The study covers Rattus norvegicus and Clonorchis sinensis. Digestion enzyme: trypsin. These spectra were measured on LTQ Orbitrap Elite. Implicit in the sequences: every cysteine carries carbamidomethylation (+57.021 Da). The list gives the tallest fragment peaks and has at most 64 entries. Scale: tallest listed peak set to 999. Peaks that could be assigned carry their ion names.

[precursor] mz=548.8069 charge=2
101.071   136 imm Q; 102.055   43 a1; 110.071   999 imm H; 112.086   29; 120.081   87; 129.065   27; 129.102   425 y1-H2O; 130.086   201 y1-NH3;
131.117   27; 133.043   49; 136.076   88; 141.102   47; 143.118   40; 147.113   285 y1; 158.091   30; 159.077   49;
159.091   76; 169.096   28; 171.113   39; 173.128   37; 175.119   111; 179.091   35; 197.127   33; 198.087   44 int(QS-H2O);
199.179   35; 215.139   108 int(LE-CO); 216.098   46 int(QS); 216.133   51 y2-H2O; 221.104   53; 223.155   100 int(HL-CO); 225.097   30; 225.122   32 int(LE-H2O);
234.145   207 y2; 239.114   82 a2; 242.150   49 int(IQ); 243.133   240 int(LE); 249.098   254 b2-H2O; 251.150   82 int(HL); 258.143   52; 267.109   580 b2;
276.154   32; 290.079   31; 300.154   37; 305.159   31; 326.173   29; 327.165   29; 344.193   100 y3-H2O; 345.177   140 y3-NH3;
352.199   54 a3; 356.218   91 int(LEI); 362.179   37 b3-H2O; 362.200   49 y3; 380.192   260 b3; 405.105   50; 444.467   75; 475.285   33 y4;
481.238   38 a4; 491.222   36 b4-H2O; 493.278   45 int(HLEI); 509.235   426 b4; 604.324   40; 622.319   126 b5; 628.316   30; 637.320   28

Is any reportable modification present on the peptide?
Yes. Modification entry: acetylation on the N-terminus.

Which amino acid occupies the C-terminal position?
The residue is lysine (K).

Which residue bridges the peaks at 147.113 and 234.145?
The residue mass of serine (S) is 87.032, which matches the gap of 87.032.

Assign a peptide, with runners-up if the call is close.
(ac)-SHLEIIQSK, very high

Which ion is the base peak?
mz=110.071; ion=imm H; description=the immonium ion of histidine